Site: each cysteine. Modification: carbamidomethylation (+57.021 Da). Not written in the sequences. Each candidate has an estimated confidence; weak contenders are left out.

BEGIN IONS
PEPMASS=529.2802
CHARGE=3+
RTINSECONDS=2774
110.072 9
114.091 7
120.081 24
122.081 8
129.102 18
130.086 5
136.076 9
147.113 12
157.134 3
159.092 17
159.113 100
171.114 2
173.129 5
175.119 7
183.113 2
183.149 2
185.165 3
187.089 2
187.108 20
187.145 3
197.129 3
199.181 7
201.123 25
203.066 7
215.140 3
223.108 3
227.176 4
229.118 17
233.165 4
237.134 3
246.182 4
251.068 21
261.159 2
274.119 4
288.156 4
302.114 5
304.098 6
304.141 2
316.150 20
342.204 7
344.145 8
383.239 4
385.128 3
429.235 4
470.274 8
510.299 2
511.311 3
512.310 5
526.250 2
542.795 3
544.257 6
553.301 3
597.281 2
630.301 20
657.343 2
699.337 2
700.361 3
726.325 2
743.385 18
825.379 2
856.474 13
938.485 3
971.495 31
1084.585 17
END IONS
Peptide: SVSDILDLLCSHVK
Reliability: very strong
Also possible: none
Modified residues: only the fixed ones; Elemental formula: C68H116N18O23S; Calculated mass: 1584.8181 Da; Neutral mass: 1584.819 Da
Matched peaks: 110.072 is Imm-H; 129.102 is y1-H2O; 130.086 is y1-NH3; 147.113 is y1; 159.113 is a2; 187.108 is b2; 199.181 is int(IL-CO); 201.123 is int(DI-CO); 203.066 is int(SD); 227.176 is int(IL); 229.118 is int(DI); 237.134 is int(HV); 246.182 is y2; 316.150 is int(SDI); 342.204 is int(DIL); 383.239 is y3; 385.128 is int(CSH); 429.235 is int(SDIL); 470.274 is y4; 542.795 is y9++; 630.301 is y5; 700.361 is y12++; 743.385 is y6; 856.474 is y7; 971.495 is y8; 1084.585 is y9

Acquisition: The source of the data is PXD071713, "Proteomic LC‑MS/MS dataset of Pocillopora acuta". Sample species: Pocillopora acuta. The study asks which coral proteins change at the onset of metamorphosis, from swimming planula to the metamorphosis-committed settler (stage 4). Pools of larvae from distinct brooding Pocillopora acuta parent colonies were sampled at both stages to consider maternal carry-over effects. Sample conditions: material: whole larvae (pool of 10); time: stage 4 settler. Protein cleavage by trypsin. Mass spectrometer: Q Exactive HF. Fragmentation method: HCD.